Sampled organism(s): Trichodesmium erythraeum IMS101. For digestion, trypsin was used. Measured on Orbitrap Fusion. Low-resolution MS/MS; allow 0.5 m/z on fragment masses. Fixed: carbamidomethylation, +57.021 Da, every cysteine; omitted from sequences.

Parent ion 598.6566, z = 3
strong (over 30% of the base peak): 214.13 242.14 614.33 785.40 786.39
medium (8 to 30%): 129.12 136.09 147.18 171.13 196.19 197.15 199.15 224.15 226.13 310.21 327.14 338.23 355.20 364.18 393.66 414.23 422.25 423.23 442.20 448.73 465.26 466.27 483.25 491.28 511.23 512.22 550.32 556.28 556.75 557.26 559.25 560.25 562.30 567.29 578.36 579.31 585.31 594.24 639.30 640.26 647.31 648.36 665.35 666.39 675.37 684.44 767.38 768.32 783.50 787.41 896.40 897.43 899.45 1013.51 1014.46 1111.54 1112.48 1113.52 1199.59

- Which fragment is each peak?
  [(147.18, "y1 +K"), (422.25, "y3 +FQ"), (559.25, "y4 +H"), (785.40, "y6 +PE"), (1014.46, "y8 +TQ"), (1111.54, "y9 +P"), (556.75, "y9^2"), (242.14, "b2 +QI"), (355.20, "b3 +I"), (483.25, "b4 +Q"), (129.12, "y1-H2O"), (767.38, "y6-H2O"), (896.40, "y7-NH3"), (224.15, "b2-H2O"), (338.23, "b3-NH3"), (465.26, "b4-H2O"), (466.27, "b4-NH3"), (578.36, "b5-H2O"), (665.35, "b6-H2O"), (214.13, "a2"), (327.14, "a3")]

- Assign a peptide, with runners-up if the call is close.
  QIIQLSPTQPEHFQK, near certain

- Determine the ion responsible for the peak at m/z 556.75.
  The peak at m/z 556.75 belongs to y9^2, i.e. the last 9 residues (PTQPEHFQK), charge 2+.